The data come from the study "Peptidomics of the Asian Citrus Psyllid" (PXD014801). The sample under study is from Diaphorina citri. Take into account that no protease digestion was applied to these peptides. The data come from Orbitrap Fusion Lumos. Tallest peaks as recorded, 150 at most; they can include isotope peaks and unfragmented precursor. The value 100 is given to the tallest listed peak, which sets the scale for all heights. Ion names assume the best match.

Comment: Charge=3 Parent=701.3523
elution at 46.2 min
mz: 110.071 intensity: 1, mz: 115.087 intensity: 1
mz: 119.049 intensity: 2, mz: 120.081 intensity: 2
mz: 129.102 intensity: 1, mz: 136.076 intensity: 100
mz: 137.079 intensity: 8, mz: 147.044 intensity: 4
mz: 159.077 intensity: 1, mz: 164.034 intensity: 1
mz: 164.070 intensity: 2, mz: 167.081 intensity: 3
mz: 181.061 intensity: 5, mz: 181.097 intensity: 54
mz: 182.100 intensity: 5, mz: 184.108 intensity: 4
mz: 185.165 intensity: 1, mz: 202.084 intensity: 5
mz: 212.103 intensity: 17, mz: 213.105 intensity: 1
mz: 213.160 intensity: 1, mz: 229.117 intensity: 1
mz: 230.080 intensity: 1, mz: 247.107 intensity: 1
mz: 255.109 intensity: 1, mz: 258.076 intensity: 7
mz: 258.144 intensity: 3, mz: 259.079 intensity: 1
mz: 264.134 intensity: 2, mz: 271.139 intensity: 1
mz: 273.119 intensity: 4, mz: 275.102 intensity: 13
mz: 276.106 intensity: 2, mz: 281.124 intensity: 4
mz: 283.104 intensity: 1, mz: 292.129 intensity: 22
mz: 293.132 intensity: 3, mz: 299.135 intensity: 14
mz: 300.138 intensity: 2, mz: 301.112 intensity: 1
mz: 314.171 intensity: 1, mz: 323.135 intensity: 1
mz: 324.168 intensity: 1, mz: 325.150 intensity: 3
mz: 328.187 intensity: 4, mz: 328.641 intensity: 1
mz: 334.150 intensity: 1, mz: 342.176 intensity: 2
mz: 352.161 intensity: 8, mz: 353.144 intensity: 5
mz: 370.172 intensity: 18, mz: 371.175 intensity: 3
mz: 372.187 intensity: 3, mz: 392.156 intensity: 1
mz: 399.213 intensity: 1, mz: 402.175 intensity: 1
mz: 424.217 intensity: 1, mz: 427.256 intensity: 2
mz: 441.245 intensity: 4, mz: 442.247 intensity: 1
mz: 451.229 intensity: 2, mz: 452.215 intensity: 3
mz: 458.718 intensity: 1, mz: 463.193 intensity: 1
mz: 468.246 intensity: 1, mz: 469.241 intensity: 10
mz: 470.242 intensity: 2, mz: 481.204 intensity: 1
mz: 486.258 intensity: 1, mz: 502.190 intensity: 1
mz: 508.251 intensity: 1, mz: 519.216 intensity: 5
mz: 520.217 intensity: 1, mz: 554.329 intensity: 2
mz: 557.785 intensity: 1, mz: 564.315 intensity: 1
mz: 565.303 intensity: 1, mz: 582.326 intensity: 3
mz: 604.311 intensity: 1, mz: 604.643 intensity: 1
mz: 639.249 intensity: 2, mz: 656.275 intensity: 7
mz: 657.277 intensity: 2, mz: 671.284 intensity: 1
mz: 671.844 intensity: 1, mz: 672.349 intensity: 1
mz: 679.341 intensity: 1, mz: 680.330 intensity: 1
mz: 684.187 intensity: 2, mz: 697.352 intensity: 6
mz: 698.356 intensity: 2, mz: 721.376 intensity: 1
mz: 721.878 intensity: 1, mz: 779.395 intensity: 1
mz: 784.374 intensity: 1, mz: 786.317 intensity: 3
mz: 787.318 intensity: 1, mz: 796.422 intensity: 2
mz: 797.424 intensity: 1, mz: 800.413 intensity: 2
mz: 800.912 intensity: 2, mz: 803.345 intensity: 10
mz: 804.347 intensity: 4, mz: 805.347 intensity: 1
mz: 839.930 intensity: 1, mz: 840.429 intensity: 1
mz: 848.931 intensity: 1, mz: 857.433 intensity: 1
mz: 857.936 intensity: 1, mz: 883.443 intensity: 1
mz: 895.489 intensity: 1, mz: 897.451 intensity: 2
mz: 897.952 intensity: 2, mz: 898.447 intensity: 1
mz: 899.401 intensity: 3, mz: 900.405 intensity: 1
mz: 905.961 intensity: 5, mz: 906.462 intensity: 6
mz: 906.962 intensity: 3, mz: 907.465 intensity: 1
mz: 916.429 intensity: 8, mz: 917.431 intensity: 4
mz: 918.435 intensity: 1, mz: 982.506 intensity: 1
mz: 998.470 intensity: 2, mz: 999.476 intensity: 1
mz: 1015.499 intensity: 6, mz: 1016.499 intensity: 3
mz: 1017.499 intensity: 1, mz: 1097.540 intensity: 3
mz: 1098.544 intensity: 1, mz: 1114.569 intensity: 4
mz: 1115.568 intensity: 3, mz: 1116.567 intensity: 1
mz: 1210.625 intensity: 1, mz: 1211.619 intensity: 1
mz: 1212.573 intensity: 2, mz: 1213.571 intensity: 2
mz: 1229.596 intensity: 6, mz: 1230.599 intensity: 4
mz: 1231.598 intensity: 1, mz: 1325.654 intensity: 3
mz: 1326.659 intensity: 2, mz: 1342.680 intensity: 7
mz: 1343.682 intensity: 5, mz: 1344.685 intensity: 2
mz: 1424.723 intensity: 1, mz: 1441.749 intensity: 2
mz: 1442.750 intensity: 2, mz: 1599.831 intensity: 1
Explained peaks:
y4	519.216
y5 +H	656.275
y5(2+)	328.641
y6 +F	803.345
y6(2+)	402.175
y7 +I	916.429
y7(2+)	458.718
y8 +V	1015.499
y8(2+)	508.251
y9 +V	1114.569
y9(2+)	557.785
y10 +D	1229.596
y11 +L	1342.680
y11(2+)	671.844
y12 +V	1441.749
y12(2+)	721.376
y14 +SA	1599.831
y14(2+)	800.413
y15(2+) +N	857.433
y16(2+) +P	905.961
y16(3+)	604.311
b2 +YQ	292.129
y2-18	230.080
y4-17	502.190
y5-17	639.249
y6-17	786.317
y7-17	899.401
y8-17	998.470
y9-17	1097.540
y10-17	1212.573
y11-17	1325.654
y12-17	1424.723
y16-17(2+)	897.451
b2-17	275.102
a2	264.134
int(SA)	159.077
int(PN-28)	184.108
int(VL-28)	185.165
int(NS)	202.084
int(PN)	212.103
int(VL)	213.160
int(LD)	229.117
int(NSA-18)	255.109
int(SAV)	258.144
int(NSA)	273.119
int(PNS-18)	281.124
int(PNS)	299.135
int(DVV)	314.171
int(VLD)	328.187
int(PNSA)	370.172
int(NSAV)	372.187
int(VLDV)	427.256
int(PNSAV)	469.241
int(PNSAVL)	582.326
immonium H	110.071
immonium F	120.081
immonium Y	136.076
immonium Y+i	137.079
int(PN)+i	213.105
b2-17+i	276.106
b2+i	293.132
int(PNS)+i	300.138
int(PNSA)+i	371.175
int(PNSAV)+i	470.242
y4+i	520.217
y16(3+)+i	604.643
y5+i	657.277
y11(2+)+i	672.349
y12(2+)+i	721.878
y6-17+i	787.318
y14(2+)+i	800.912
y6+i	804.347
y6+2i	805.347
y15(2+)+i	857.936
y16-17(2+)+i	897.952
y16-17(2+)+2i	898.447
y7-17+i	900.405
y16(2+)+i	906.462
y16(2+)+2i	906.962
y16(2+)+3i	907.465
y7+i	917.431
y7+2i	918.435
y8-17+i	999.476
y8+i	1016.499
y8+2i	1017.499
y9-17+i	1098.544
y9+i	1115.568
y9+2i	1116.567
y10-17+i	1213.571
y10+i	1230.599
y10+2i	1231.598
y11-17+i	1326.659
y11+i	1343.682
y11+2i	1344.685
y12+i	1442.750
Possible identities:
1. YQPNSAVLDVVIFHRDDN - almost certain, 99%
Mods: none
Elemental formula: C93H140N26O30
Calculated monoisotopic mass: 2101.0229 Da
Error: +5.8 ppm
Share of listed intensity explained: 72%
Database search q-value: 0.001
From protein: Allergen Cr-PI (LOC103514781, A0A1S4EI64)
Location: 996-1013
Protein's organism: Diaphorina citri